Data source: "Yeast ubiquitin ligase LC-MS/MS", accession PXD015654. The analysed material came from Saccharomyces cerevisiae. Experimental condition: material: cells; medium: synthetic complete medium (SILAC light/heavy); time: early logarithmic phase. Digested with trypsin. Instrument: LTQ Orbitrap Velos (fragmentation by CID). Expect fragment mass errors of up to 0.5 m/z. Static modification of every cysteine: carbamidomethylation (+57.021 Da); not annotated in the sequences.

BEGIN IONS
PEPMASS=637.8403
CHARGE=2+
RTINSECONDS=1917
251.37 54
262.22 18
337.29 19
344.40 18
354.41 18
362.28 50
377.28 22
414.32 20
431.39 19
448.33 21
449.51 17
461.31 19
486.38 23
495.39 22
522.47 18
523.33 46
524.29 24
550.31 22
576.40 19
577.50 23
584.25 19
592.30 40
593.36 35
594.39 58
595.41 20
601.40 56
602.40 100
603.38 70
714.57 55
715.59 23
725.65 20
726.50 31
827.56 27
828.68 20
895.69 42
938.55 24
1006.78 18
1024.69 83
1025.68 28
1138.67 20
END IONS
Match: FNDAILDKPNK (near certain)
PTMs: none
Calculated monoisotopic mass: 1273.6667 Da
Intensity explained: 22%
Cleavages seen: 6 of 10
Protein's organism: Saccharomyces cerevisiae
Measured neutral mass: 1273.666 Da
Peaks accounted for:
| m/z | ion |
|---|---|
| 262.22 | b2 |
| 377.28 | b3 |
| 414.32 | y7 2+ |
| 431.39 | b4-NH3 |
| 448.33 | b4 |
| 486.38 | y4 |
| 601.40 | y5 |
| 714.57 | y6 |
| 715.59 | y6 M+1 |
| 827.56 | y7 |